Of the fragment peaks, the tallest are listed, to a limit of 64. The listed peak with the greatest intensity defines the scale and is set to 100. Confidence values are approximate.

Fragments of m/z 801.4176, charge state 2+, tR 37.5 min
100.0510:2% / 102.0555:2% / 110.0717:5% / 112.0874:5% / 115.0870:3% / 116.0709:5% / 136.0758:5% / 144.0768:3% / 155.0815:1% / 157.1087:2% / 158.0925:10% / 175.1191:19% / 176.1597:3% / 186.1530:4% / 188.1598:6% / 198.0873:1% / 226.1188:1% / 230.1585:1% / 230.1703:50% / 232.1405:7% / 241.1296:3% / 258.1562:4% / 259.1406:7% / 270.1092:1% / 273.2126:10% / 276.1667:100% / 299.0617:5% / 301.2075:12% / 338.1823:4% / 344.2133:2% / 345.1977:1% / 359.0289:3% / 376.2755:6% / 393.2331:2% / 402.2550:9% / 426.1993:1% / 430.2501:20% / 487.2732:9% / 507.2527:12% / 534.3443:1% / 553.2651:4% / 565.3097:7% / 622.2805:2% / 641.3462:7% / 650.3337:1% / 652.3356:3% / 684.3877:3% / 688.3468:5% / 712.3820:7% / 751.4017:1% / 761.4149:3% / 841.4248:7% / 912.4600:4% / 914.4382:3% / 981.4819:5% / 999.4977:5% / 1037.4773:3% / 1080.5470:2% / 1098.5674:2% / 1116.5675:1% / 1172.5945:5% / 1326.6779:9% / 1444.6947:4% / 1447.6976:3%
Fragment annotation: 175.12: y1 +R; 276.17: y2 +T; 761.41: y7; 1172.59: y12; 301.21: b1 +(+229.16)-A; 430.25: b2 +E; 487.27: b3 +G; 641.35: b5 +PG; 712.38: b6 +A; 841.42: b7 +E; 912.46: b8 +A; 999.50: b9 +S; 1098.57: b10 +V; 1326.68: b12 +LD; 157.11: y1-H2O; 158.09: y1-NH3; 258.16: y2-H2O; 259.14: y2-NH3; 981.48: b9-H2O; 1080.55: b10-H2O; 273.21: a1; 402.26: a2; 684.39: a6; 155.08: internal-GP; 226.12: internal-PGA; 426.20: internal-PGAEA; 102.06: imm E; 112.09: imm R-NH3; 230.17: tag ion
Interpretation: (+229.16)-AEGPGAEASVLDTR
Assignment confidence: near certain
Modifications: a TMT 6/10/11-plex tag on the N-terminus
Chemical formula: C64[13C]4H113N18[15N]O25
Error: -3.3 ppm
Backbone bonds with an ion: 11 of 13
Protein match: Supervillin (Svil, Q8K4L3)
Organism: Mus musculus
Observed mass: 1600.821 Da
Residues whose order the peaks leave open: P4-G5, L11-D12
Likely co-fragmented peptide: (+229.16)-NTQDFSDINYR (2+, m/z 801.39): 338.18: y2; 565.31: y4; 688.35: b4; 914.44: y7; 1037.48: b7

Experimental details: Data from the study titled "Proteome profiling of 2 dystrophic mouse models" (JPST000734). The sample is from Mus musculus. Conditions of this sample: strain: C57BL/6 background; material: tibialis anterior muscle; health: mixed: healthy and Duchenne muscular dystrophy models; time: 16 weeks of age; multiplexed genotypes: wild type, mdx, mdx52 (3 mice each); fraction: IEF fraction 22. Enzyme used for proteolysis: trypsin. The instrument was Q Exactive, and the fragmentation method was HCD.